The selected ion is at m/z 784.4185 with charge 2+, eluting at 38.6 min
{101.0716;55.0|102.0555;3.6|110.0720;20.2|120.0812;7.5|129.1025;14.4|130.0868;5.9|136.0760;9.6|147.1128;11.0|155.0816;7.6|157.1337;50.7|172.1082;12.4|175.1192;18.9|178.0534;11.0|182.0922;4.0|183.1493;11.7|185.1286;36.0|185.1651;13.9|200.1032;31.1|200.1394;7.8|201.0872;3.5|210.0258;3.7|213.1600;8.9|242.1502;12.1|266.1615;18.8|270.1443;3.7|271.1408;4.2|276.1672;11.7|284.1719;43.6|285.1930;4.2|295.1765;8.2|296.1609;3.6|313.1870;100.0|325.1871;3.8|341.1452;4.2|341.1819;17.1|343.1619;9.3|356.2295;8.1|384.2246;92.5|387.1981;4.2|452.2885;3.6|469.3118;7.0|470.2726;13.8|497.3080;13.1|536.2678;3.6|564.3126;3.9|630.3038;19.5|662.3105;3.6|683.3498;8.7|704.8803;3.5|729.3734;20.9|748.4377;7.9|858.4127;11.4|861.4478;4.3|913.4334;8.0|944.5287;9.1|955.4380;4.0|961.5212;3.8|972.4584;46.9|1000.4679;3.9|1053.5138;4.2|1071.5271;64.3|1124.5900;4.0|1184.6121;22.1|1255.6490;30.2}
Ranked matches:
  AIQAIVNEVC[Carbamidomethyl]SVHK: 99%
Molecular formula: C67H114N20O21S
Monoisotopic mass: 1566.8188 Da
Explained intensity: 81%
Backbone bonds with an ion: 11 of 13
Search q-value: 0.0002
Residues the ladder does not order: A1-I2, S11-V12
Annotated peaks: 147.11 [y1]; 284.17 [y2]; 470.27 [y4]; 630.30 [y5]; 729.37 [y6]; 858.41 [y7]; 972.46 [y8]; 1071.53 [y9]; 536.27 [y9(2+)]; 1184.61 [y10]; 1255.65 [y11]; 185.13 [b2]; 313.19 [b3]; 384.22 [b4]; 497.31 [b5]; 129.10 [y1-H2O]; 130.09 [y1-NH3]; 266.16 [y2-H2O]; 955.44 [y8-NH3]; 1053.51 [y9-H2O]; 683.35 [y12-H2O(2+)]; 295.18 [b3-H2O]; 296.16 [b3-NH3]; 157.13 [a2]; 285.19 [a3]; 356.23 [a4]; 469.31 [a5]; 172.11 [int(QA-CO)]; 185.17 [int(IV-CO)]; 200.10 [int(QA)]; 213.16 [int(IV)]; 242.15 [int(IQ)]; 343.16 [int(VNE)]; 101.07 [imm Q]; 102.06 [imm E]; 110.07 [imm H]

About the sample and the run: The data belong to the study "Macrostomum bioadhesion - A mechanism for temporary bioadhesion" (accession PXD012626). This one is from Macrostomum lignano. Conditions of this sample: strain: DV1; material: tail tissue; extract: deglycosylated. The digestion used trypsin. Instrument = Q Exactive; fragmentation = HCD.